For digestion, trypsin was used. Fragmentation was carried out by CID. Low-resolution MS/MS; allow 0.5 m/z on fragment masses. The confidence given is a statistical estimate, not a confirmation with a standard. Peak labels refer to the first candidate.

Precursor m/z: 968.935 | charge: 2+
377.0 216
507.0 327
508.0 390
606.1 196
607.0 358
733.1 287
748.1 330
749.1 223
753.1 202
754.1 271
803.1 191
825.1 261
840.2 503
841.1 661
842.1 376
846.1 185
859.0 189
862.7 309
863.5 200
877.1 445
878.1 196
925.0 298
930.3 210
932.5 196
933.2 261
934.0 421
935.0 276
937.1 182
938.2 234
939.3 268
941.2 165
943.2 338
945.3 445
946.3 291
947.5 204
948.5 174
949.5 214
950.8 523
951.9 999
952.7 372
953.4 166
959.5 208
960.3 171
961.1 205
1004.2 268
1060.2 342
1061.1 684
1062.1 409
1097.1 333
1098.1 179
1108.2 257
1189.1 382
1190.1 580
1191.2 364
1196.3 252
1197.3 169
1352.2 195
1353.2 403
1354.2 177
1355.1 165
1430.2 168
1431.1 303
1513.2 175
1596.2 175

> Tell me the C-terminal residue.
Lysine, symbol K.

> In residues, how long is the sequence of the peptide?
16 residues in total.

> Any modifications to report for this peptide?
The answer is no.

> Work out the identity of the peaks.
y7: 840.2
b7: 877.1
b8: 934.0
y10: 1189.1
y9: 1060.2
b9: 1097.1
b6: 748.1
y4: 507.0
y14++: 862.7
b8 13C: 935.0
p-H2O++: 959.5
y6: 753.1
y5: 606.1
b7 13C: 878.1
y11: 1352.2
b7-H2O: 859.0
b9 13C: 1098.1
b12: 1430.2

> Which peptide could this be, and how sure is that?
LVEDQYEGYSFVMNDK
Probability: 0.99
Other contenders: none close

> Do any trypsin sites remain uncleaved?
Count: 0.

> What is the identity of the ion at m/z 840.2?
m/z 840.2, ion y7, the last 7 residues (SFVMNDK), charge 1+.

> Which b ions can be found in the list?
b6, b7, b8, b9 and b12.